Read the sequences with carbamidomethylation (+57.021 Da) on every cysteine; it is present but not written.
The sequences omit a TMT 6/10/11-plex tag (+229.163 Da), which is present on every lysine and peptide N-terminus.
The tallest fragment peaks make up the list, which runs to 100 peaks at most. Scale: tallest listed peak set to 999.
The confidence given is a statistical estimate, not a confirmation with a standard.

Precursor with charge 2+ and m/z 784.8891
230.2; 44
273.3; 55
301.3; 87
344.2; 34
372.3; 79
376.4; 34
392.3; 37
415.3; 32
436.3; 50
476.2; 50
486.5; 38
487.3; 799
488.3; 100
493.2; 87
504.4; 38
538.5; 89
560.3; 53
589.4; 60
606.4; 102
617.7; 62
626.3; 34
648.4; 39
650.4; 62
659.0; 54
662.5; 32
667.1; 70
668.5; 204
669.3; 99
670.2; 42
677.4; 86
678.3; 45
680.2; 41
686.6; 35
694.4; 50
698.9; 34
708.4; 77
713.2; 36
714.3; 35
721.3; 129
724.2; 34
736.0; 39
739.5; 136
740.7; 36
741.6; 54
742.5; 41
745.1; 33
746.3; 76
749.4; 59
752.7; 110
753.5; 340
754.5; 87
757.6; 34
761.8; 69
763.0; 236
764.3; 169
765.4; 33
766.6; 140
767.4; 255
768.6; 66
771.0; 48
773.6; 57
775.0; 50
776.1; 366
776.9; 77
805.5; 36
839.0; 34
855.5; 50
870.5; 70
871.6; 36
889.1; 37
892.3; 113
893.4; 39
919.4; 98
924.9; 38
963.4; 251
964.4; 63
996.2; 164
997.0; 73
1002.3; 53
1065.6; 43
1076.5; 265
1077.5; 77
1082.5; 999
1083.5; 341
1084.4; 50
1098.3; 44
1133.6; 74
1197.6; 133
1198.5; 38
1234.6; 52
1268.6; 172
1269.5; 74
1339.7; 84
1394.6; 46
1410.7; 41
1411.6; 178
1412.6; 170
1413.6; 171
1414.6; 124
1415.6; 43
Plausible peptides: {"AADYNQALGTCR": "confident, 99%"}
Monoisotopic mass: 1567.7616 Da | Error: +1.3 ppm | Bond coverage: 11 of 11 | Species: Homo sapiens | Measured neutral mass: 1567.764 Da | Order not shown by the fragments: none
Assigned peaks: 273.3 a1, 301.3 b1, 344.2 a2, 372.3 b2, 436.3 y3, 476.2 y4-NH3, 487.3 b3, 488.3 b3 13C, 493.2 y4, 606.4 y5, 650.4 b4, 677.4 y6, 678.3 y6 13C, 746.3 b5-H2O, 764.3 b5, 765.4 b5 13C, 776.1 prec-H2O++, 805.5 y7, 892.3 b6, 893.4 b6 13C, 919.4 y8, 963.4 b7, 964.4 b7 13C, 1076.5 b8, 1077.5 b8 13C, 1082.5 y9, 1083.5 y9 13C, 1133.6 b9, 1197.6 y10, 1198.5 y10 13C, 1234.6 b10, 1268.6 y11, 1269.5 y11 13C, 1394.6 b11

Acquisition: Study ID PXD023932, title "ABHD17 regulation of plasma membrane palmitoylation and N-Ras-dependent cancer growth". Material from Homo sapiens was analysed. OCI-AML3 cells treated with inhibitors and metabolically labelled with 17-octadecynoic acid (17-ODYA); click-chemistry enrichment of palmitoylated proteins, digestion, likely isobaric multiplexing; Orbitrap Fusion/Fusion Lumos LC-MS/MS. Proteins were digested with trypsin. The peptide ions were fragmented by CID. Fragment m/z values are accurate only to about 0.5.